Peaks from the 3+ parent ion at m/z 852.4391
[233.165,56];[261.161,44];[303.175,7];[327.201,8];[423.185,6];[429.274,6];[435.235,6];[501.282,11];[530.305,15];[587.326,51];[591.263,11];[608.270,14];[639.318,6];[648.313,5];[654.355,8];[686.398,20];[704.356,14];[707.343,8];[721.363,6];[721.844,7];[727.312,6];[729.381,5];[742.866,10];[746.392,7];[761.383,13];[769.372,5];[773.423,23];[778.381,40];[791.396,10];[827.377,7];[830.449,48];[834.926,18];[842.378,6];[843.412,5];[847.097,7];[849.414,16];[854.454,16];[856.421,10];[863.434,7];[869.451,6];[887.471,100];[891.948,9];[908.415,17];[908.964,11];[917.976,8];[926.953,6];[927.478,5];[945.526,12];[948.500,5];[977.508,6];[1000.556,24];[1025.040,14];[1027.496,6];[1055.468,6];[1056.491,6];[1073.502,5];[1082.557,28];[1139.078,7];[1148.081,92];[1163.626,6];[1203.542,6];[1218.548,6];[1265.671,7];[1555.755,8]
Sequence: FIMDTIQTHPTQAALGGSVGNLQR (99%)
Chemical formula: C110H179N33O35S
Theoretical neutral mass: 2554.2962 Da
Error: -0.3 ppm
Intensity explained: 72%
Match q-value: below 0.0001
Observed mass: 2554.295 Da
Fragment annotation:
[233.165,56] (a2);[261.161,44] (b2);[303.175,7] (y2);[327.201,8] (?);[423.185,6] (?);[429.274,6] (?);[435.235,6] (y9-H2O 2+);[501.282,11] (?);[530.305,15] (y4);[587.326,51] (y5);[591.263,11] (?);[608.270,14] (b5);[639.318,6] (?);[648.313,5] (?);[654.355,8] (?);[686.398,20] (y6);[704.356,14] (?);[707.343,8] (b12 2+);[721.363,6] (b6);[721.844,7] (?);[727.312,6] (?);[729.381,5] (?);[742.866,10] (b13 2+);[746.392,7] (?);[761.383,13] (?);[769.372,5] (b14-H2O 2+);[773.423,23] (y7);[778.381,40] (b14 2+);[791.396,10] (?);[827.377,7] (?);[830.449,48] (y8);[834.926,18] (b15 2+);[842.378,6] (?);[843.412,5] (?);[847.097,7] (?);[849.414,16] (b7);[854.454,16] (?);[856.421,10] (?);[863.434,7] (b16 2+);[869.451,6] (y9-H2O);[887.471,100] (y9);[891.948,9] (b17 2+);[908.415,17] (?);[908.964,11] (y18-H2O 2+);[917.976,8] (y18 2+);[926.953,6] (b18-NH3 2+);[927.478,5] (?);[945.526,12] (?);[948.500,5] (?);[977.508,6] (?);[1000.556,24] (y10);[1025.040,14] (y20 2+);[1027.496,6] (?);[1055.468,6] (?);[1056.491,6] (?);[1073.502,5] (?);[1082.557,28] (y21 2+);[1139.078,7] (y22-H2O 2+);[1148.081,92] (y22 2+);[1163.626,6] (?);[1203.542,6] (?);[1218.548,6] (?);[1265.671,7] (?);[1555.755,8] (b14)

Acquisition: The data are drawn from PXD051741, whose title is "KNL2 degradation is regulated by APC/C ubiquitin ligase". Taxonomy: Arabidopsis thaliana. enzyme=trypsin. Run on maXis.